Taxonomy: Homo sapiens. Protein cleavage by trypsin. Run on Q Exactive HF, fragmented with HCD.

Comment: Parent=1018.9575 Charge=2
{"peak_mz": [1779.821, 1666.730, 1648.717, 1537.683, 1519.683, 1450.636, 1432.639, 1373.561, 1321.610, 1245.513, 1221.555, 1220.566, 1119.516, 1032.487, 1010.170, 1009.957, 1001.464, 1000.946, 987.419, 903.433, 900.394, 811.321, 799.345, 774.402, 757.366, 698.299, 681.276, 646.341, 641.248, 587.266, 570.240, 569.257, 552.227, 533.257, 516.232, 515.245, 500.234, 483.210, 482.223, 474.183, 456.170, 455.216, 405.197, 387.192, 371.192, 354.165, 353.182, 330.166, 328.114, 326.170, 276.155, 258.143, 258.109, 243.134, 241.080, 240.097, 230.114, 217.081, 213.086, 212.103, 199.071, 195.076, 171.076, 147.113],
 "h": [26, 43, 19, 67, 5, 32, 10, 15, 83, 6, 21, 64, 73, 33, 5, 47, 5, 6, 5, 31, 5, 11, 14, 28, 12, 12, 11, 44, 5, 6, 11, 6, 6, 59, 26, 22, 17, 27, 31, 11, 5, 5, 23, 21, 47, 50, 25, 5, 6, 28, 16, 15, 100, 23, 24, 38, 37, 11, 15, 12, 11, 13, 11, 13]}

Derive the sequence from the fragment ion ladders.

The 2+ precursor ion, m/z 1018.9575, has neutral mass 2035.900 Da.

Series: y; read from: C-terminus; start: water plus a proton (19.018):
y1 147.113: +128.095 = K
y2 276.155: +129.042 = E
y3 405.197: +129.042 = E
y4 533.257: +128.060 = Q
y5 646.341: +113.084 = L/I
y6 774.402: +128.061 = Q
y7 903.433: +129.031 = E
y8 1032.487: +129.054 = E
y9 1119.516: +87.029 = S
y10 1220.566: +101.050 = T
y11 1321.610: +101.044 = T
y13 1537.683: +216.073 = perhaps D + T, or E + S (order unknown)
y14 1666.730: +129.047 = E
y15 1779.821: +113.091 = L/I
Last y ion to whole peptide (MH+): 257.09 = perhaps C(+57.02) + P, or E + Q (order unknown)

The b ions, taken from the N-terminus, build up from a proton (1.007):
b2 258.109: +257.102 = perhaps A + W, or C(+57.02) + P, or E + Q (order unknown)
b3 371.192: +113.083 = L/I
b4 500.234: +129.042 = E
b5 587.266: +87.032 = S

The complement of y 1321.610 lies 129.04 from b 587.266: E

These singly charged ions give only part of the sequence: <257.102>LESETTSEEQLQEEK. Mass does not tell L from I, so L stands for either.

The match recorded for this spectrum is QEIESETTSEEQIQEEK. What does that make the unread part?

Gap 257.102 -> QE (257.101)
The peptide's calculated mass is 2035.907 Da.

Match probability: 0.99
Assignments: [(258.109, "b2"), (1321.610, "y11"), (1119.516, "y9"), (1537.683, "y13"), (1220.566, "y10"), (533.257, "y4"), (354.165, "b3-NH3"), (371.192, "b3"), (1009.957, "p-H2O++"), (646.341, "y5"), (1666.730, "y14"), (240.097, "b2-H2O"), (230.114, "a2"), (1032.487, "y8"), (482.223, "b4-H2O"), (903.433, "y7"), (774.402, "y6"), (483.210, "b4-NH3"), (1779.821, "y15"), (516.232, "y4-NH3"), (353.182, "b3-H2O"), (241.080, "b2-NH3"), (405.197, "y3"), (243.134, "internal EI"), (515.245, "y4-H2O"), (387.192, "y3-H2O"), (1648.717, "y14-H2O"), (500.234, "b4"), (276.155, "y2"), (258.143, "y2-H2O"), (1373.561, "b12-H2O"), (799.345, "b7-H2O"), (147.113, "y1"), (757.366, "y6-NH3"), (698.299, "b6-H2O"), (474.183, "internal SEEQ"), (217.081, "internal ES"), (199.071, "internal ES-H2O"), (570.240, "b5-NH3"), (1432.639, "y12-H2O"), (587.266, "b5"), (569.257, "b5-H2O"), (1245.513, "b11-H2O"), (1519.683, "y13-H2O"), (900.394, "b8-H2O"), (987.419, "b9-H2O"), (330.166, "internal IES")]